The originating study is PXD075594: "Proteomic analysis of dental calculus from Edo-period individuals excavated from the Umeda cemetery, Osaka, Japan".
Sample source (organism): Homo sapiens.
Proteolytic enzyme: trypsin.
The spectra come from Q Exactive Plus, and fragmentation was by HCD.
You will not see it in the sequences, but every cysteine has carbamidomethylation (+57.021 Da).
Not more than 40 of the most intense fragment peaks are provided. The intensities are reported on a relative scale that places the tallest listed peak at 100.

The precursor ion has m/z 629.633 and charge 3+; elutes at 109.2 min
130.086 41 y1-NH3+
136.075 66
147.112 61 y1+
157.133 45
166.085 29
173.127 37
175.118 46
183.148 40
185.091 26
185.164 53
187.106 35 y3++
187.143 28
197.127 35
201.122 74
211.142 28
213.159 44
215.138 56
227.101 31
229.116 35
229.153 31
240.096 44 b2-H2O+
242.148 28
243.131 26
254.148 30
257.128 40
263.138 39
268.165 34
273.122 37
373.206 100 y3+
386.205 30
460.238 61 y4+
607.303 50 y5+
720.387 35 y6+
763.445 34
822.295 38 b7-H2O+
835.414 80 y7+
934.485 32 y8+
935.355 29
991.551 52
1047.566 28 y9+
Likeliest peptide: EQLQDM[Oxidation]GLVDLFSPEK, carrying a sodium ion in place of a proton (+21.982 Da) at an undetermined site
Estimated confidence: 90%
Protein's organism: Homo sapiens
Observed mass: 1885.877 Da